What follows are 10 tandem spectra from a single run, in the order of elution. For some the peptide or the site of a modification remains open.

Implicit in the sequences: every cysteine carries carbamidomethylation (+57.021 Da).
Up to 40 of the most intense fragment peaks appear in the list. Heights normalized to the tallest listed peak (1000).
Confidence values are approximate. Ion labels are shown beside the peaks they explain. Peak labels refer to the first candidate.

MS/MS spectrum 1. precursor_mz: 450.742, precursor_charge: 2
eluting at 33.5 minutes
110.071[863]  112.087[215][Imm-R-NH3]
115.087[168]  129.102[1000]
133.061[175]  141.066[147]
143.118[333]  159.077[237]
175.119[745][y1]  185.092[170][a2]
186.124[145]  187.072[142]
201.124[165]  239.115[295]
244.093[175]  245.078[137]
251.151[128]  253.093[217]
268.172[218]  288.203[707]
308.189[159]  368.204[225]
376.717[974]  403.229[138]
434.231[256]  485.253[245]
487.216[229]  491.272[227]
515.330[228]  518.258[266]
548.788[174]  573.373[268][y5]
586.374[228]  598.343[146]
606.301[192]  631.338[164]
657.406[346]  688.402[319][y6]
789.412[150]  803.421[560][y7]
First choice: PDDALITR [almost certain]
Molecular formula: C38H65N11O14 | Monoisotopic mass: 899.4712 Da

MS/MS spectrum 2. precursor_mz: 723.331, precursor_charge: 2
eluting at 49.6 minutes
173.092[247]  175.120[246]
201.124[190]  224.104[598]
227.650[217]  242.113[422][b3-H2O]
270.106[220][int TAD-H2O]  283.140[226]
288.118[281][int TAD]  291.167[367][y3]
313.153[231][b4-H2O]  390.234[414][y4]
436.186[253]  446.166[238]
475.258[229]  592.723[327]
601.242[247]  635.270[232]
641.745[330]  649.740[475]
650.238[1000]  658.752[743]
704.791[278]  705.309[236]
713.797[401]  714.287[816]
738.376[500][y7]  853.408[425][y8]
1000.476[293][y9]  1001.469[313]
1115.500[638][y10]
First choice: ASTADFDGYQVGSK [highly likely]
Molecular formula: C62H92N16O24 | Monoisotopic mass: 1444.6470 Da

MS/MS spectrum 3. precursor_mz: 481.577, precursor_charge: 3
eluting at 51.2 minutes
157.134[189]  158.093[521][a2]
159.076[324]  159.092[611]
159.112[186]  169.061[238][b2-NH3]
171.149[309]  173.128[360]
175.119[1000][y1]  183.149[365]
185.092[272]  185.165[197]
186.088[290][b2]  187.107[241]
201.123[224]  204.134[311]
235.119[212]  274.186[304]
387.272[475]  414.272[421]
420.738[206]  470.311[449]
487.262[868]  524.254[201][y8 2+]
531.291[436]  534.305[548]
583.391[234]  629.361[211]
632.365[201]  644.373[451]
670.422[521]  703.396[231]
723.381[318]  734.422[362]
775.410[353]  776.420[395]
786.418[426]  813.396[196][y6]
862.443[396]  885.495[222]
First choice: ANPLPHQYEFAR [more likely than not]

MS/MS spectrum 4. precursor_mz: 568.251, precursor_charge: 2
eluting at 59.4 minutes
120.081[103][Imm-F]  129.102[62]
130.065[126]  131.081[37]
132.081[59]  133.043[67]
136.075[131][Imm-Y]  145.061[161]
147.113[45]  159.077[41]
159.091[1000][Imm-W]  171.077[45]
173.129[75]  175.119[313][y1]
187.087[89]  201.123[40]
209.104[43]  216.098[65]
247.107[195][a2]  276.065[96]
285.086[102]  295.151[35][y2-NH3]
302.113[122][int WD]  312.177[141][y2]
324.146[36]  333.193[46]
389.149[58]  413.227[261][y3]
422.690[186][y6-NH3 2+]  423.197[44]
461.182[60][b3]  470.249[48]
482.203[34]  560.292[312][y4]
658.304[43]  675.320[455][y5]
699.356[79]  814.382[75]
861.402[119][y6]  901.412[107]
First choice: [-18.0106]-EYWDFTHR [more likely than not]

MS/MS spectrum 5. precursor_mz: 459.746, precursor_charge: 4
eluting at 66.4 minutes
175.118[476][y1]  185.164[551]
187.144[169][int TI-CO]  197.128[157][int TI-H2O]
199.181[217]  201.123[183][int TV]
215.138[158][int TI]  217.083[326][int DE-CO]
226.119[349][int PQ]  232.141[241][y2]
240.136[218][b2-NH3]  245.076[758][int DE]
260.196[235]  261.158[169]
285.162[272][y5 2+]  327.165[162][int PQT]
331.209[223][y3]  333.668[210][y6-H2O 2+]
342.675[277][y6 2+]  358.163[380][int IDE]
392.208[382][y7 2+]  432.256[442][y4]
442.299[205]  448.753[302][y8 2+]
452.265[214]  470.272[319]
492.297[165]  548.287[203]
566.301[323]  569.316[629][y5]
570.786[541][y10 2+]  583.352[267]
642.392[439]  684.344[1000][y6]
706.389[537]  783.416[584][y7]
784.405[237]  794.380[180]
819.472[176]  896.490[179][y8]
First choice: QKPQTIDELVDHTVGR [almost certain]
Molecular formula: C78H130N24O27 | Monoisotopic mass: 1834.9537 Da

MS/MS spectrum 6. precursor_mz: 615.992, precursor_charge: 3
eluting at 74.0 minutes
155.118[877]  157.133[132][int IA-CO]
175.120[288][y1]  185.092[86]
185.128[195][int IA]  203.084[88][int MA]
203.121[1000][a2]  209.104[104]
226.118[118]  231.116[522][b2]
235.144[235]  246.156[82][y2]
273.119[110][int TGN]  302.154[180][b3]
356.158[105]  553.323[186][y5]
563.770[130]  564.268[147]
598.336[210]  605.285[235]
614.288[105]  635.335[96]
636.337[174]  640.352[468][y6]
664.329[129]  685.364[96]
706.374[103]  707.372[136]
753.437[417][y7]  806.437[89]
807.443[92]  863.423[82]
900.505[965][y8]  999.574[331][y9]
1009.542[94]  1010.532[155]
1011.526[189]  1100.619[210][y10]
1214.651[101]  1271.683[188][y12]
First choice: VMAATTGNTVFLSGHIAR [almost certain]
Molecular formula: C80H132N24O24S | Monoisotopic mass: 1844.9567 Da

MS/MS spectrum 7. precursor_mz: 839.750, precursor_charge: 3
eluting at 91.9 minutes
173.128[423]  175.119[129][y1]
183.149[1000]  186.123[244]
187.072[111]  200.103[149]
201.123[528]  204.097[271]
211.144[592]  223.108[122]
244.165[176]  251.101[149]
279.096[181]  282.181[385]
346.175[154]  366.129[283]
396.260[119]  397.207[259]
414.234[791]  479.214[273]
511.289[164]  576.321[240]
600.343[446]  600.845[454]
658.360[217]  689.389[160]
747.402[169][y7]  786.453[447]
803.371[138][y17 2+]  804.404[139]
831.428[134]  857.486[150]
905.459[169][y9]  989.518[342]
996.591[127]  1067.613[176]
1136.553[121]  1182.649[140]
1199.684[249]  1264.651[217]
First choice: EAVVAEVLTPN[+0.9840]GSADSASAGDTVTVR [about even]

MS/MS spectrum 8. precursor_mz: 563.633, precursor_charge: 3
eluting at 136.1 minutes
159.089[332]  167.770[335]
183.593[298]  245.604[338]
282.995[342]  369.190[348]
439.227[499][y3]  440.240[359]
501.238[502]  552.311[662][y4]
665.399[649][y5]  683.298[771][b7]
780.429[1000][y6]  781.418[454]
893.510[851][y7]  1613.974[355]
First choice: PAGEEQALLDLITYR [highly likely]
Molecular formula: C75H121N19O25 | Monoisotopic mass: 1687.8781 Da

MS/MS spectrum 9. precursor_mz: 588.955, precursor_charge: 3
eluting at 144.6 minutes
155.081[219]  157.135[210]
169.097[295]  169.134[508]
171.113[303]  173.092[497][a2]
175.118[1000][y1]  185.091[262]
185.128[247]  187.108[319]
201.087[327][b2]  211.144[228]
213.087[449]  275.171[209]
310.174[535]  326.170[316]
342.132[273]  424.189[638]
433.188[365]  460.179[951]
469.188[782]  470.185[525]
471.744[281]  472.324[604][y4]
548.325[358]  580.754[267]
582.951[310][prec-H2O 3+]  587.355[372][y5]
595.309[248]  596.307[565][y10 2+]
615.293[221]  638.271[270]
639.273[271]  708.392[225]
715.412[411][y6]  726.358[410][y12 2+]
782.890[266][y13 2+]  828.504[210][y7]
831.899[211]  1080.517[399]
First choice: EALMEPIDIQDLLAR with a calcium ion in place of two protons (+37.947 Da); the site is not settled [highly likely]

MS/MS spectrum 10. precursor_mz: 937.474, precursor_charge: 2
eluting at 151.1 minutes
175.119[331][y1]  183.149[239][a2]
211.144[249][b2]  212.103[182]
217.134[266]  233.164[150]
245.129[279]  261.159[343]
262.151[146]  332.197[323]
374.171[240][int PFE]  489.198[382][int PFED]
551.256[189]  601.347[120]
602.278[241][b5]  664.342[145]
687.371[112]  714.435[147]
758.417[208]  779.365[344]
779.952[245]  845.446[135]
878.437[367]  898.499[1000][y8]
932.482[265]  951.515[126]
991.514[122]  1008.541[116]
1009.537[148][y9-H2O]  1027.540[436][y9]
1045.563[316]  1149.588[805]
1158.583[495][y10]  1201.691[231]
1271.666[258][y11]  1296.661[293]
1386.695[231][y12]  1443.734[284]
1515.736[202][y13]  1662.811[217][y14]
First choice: LPFEDLMEPAIEIAER picked at isotope +1 [almost certain]
Molecular formula: C84H133N19O27S | Monoisotopic mass: 1871.9339 Da

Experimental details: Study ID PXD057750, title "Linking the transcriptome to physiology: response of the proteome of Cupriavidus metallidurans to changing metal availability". The specimen is from Cupriavidus metallidurans CH34. The sample: medium: Tris-buffered mineral salt medium with sodium gluconate. Proteins were cut into peptides with trypsin. Spectra from Orbitrap Exploris 480, fragmentation method HCD.